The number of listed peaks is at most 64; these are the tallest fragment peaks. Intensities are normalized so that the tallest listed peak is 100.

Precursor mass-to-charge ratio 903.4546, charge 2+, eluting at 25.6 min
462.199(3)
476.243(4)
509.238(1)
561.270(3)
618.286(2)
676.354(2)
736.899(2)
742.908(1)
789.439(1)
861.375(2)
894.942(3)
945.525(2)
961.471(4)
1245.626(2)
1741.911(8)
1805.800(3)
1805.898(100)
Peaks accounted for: 476.243 [y4]; 676.354 [y6 +TV]; 789.439 [y7 +I]; 945.525 [y9 +GV]; 1245.626 [y12 +GNE]; 736.899 [y14^2 +KV]; 462.199 [b4]; 561.270 [b5 +V]; 618.286 [b6 +G]; 861.375 [b8 +NE]; 509.238 [b10^2 +GV]; 894.942 [parent-17^2]; 1805.898 [parent]
Possible identities: {"AM(+15.99)DKVGNEGVITVEEAK": "secure, 99%"}
Mods: oxidation on M2 | Formula: C75H128N20O29S | Mass error: +3.9 ppm | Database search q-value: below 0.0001 | Organism: Caulobacter vibrioides | Observed mass: 1804.895 Da

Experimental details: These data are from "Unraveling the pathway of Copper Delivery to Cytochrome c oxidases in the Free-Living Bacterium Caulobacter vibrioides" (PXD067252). The sample originates from Caulobacter vibrioides NA1000. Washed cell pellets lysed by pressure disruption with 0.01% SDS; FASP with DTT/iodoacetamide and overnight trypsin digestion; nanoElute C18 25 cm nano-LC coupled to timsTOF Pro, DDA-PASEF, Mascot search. Experimental condition: strain: NA1000; material: whole cells. Proteins were digested with trypsin. Instrument of acquisition: timsTOF Pro.